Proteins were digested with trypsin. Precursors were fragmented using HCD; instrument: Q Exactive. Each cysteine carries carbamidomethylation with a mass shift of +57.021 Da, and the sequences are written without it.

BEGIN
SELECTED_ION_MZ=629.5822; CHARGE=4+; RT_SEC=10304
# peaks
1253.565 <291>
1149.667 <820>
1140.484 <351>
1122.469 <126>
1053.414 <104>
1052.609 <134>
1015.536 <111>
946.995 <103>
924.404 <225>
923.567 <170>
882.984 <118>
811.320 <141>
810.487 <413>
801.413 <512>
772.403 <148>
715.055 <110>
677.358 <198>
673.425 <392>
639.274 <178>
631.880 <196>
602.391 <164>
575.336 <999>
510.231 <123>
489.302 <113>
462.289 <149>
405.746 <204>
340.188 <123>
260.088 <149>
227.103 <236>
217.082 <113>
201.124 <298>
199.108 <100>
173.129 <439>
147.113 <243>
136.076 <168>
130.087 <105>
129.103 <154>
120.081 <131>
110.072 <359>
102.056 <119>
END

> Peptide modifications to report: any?
No reportable modification.

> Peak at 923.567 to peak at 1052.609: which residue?
A gap of 129.042 fits glutamate (E), residue mass 129.043.

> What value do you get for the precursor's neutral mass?
The value is 2514.300 Da, the product of (m/z − 1.00728) and 4.

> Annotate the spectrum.
imm E = 102.056, imm H = 110.072, y1-H2O = 129.103, y1-NH3 = 130.087, y1 = 147.113, a2 = 173.129, internal PE-CO = 199.108, b2 = 201.124, internal SE = 217.082, internal PE = 227.103, internal SGD = 260.088, internal ELP = 340.188, y8^2 = 405.746, y9^2 = 462.289, y5 = 489.302, y11^2 = 575.336, y6 = 602.391, y12^2 = 631.880, y7 = 673.425, y19^3 = 677.358, y20^3 = 715.055, y22^3 = 772.403, y23^3 = 801.413, y8 = 810.487, y9 = 923.567, b9 = 924.404, y18^2 = 946.995, y19^2 = 1015.536, y10 = 1052.609, y11 = 1149.667, b12 = 1253.565

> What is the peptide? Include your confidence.
ISGDIHEGDLSELPELHALTAGLK (confidence 99%)

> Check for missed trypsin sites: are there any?
None were missed.

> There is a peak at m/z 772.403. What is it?
The identity of the m/z 772.403 peak is y22^3: the last 22 residues (GDIHEGDLSELPELHALTAGLK), charge 3+.

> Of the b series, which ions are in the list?
b2, b9 and b12.

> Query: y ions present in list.
y1, y5, y6, y7, y8, y9, y10, y11, y12, y18, y19, y20, y22 and y23.